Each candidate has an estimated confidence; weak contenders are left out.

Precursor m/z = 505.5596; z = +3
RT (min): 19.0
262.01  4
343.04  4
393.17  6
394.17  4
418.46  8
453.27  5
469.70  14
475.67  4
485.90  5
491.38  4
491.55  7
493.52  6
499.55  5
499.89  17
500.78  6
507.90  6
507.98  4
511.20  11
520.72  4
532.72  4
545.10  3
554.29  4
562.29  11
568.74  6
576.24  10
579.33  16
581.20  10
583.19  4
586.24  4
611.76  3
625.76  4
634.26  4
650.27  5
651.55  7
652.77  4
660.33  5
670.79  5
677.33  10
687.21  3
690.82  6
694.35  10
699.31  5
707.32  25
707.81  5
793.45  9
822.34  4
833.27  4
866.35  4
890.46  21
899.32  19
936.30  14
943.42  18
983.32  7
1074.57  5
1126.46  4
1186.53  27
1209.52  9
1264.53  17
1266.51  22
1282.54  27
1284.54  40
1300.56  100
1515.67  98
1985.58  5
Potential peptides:
1. TINDKPVDQYLR with an iron(III) ion in place of three protons (+52.911 Da) (unlocalised) [90%]
Taxon: Periconia digitata; Neutral mass: 1513.657 Da
Ions assigned: 499.55 (prec-H2O+++), 499.89 (prec-NH3+++), 500.78 (y_8-H2O++), 532.72 (b_9++), 562.29 (y_4-NH3), 579.33 (y_4), 670.79 (b_11++), 677.33 (y_5-NH3), 694.35 (y_5), 707.32 (y_11++), 890.46 (y_7), 1186.53 (y_9), 1282.54 (y_10-H2O), 1300.56 (y_10)

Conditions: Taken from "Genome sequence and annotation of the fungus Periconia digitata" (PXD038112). This one is from Periconia digitata. Sample conditions: strain: Y3 (CNCM I-4278); material: mycelium. The digestion used trypsin. Data were collected on timsTOF Pro.